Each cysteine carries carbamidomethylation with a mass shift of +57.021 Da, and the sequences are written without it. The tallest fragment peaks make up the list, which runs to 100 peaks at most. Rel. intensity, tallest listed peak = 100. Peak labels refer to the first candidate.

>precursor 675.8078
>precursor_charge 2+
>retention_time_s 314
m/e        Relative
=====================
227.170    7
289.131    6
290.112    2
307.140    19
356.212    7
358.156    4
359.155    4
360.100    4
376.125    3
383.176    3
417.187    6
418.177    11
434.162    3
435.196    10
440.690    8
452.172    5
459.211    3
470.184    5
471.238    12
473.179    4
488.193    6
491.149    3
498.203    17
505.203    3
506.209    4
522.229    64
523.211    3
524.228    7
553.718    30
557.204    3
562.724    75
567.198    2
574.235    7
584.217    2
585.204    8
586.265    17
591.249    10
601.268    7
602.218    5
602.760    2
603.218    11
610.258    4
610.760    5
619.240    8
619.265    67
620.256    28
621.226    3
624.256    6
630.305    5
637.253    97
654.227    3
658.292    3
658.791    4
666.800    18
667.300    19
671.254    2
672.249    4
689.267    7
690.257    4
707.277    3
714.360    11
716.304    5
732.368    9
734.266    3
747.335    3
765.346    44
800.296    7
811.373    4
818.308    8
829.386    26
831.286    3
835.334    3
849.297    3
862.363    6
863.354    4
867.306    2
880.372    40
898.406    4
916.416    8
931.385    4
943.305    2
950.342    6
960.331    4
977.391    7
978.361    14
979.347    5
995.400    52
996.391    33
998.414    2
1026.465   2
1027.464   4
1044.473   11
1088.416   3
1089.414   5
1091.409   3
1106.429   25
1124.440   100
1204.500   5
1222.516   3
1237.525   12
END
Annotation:
307.140,y2+ +CK
435.196,y3+ +Q
522.229,y4+ +S
637.253,y5+ +N[+0.9840]
765.346,y6+ +K
383.176,y6++
880.372,y7+ +D
440.690,y7++
995.400,y8+ +D
498.203,y8++
1124.440,y9+ +E
562.724,y9++
1237.525,y10+ +I
619.265,y10++
227.170,b2+ +LI
356.212,b3+ +E
471.238,b4+ +D
586.265,b5+ +D
714.360,b6+ +K
829.386,b7+ +N[+0.9840]
916.416,b8+ +S
1044.473,b9+ +Q
1204.500,b10+ +C
602.760,b10++
289.131,y2-H2O+
290.112,y2-NH3+
417.187,y3-H2O+
505.203,y4-NH3+
619.240,y5-H2O+
747.335,y6-H2O+
862.363,y7-H2O+
863.354,y7-NH3+
977.391,y8-H2O+
1106.429,y9-H2O+
553.718,y9-H2O++
610.258,y10-H2O++
811.373,b7-H2O+
898.406,b8-H2O+
1026.465,b9-H2O+
666.800,precursor-H2O++
667.300,precursor-NH3++
358.156,IED internal
359.155,DDK internal
360.100,EDD internal
376.125,SQC internal
459.211,KN[+0.9840]SQ internal
473.179,IEDD internal
488.193,EDDK internal
491.149,N[+0.9840]SQC internal
610.760,y10-H2O++ 13C
Proposed sequence: LIEDDKN[+0.9840]SQCK
Chance of being right: 0.99
Could also be: n/a
Chemical formula: C54H91N15O23S | Error: -9.1 ppm | Share of listed intensity explained: 75% | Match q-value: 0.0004 | Precursor neutral mass: 1349.601 Da | Order not shown by the fragments: none

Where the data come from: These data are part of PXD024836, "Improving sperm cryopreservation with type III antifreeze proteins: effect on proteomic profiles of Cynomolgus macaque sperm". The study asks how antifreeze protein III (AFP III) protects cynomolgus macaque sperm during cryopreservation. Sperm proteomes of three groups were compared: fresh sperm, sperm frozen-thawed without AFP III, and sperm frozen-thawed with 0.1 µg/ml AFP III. Conditions of this sample: organism: Macaca fascicularis; material: sperm. The peptides result from digestion with trypsin. The instrument was timsTOF Pro.